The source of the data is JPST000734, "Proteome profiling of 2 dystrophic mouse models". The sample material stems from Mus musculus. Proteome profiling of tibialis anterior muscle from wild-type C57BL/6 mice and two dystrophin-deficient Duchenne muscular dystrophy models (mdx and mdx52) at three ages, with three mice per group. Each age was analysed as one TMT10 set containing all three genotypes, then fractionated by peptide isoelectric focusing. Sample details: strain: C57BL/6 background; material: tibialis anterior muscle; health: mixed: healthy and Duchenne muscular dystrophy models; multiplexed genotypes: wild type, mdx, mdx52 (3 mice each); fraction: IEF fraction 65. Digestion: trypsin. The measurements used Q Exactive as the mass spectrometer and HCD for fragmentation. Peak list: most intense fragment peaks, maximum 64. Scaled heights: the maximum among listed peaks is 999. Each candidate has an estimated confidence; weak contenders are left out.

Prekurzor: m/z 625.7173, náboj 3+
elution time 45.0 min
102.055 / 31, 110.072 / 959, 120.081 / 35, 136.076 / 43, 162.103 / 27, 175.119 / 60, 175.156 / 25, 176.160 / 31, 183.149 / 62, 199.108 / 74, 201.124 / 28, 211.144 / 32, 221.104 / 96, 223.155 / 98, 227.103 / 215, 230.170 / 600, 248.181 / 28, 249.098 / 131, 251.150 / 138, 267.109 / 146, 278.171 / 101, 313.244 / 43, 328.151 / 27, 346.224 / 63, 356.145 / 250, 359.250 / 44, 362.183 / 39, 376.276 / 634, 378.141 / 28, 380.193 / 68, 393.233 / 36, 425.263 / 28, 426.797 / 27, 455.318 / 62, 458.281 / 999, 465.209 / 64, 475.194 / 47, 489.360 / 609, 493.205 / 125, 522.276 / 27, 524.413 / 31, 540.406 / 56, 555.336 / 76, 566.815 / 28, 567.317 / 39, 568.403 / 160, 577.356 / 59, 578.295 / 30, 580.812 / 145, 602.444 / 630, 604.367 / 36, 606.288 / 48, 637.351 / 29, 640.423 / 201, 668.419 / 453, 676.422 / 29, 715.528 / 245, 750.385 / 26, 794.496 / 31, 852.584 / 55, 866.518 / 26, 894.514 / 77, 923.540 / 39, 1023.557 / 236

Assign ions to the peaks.
b1+ 458.281 | imm. H 110.072 | y1+ 376.276 | y3+ 602.444 | y2+ 489.360 | cleaved tag 230.170 | b3+ 668.419 | int. PEE 356.145 | y4+ 715.528 | b6+ 1023.557 | int. PE 227.103 | a3+ 640.423 | int. EH 267.109 | b7++ 580.812 | int. HL 251.150 | int. EH-H2O 249.098 | int. PEEH 493.205 | b2++ 278.171 | int. HL-CO 223.155 | b5+ 894.514 | b2+ 555.336 | int. PE-CO 199.108 | int. EHL 380.193 | int. PI-CO 183.149 | y5+ 852.584 | int. PEEHL 606.288 | y1-NH3+ 359.250 | int. EHL-H2O 362.183 | y8++ 604.367 | int. PI 211.144 | imm. E 102.055 | b8++ 637.351 | y5++ 426.797 | a5+ 866.518

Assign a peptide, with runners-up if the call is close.
[TMT6plex]-K[Succinyl]PIPEEHLILK[TMT6plex] - fairly confident

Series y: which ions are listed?
y1, y2, y3, y4, y5 and y8.

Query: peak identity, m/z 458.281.
You are looking at b1+ at m/z 458.281, which corresponds to the first residue (K), charge 1+.

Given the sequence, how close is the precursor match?
The error is +1.0 ppm relative to the theoretical m/z of 625.7167.

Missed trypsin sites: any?
None.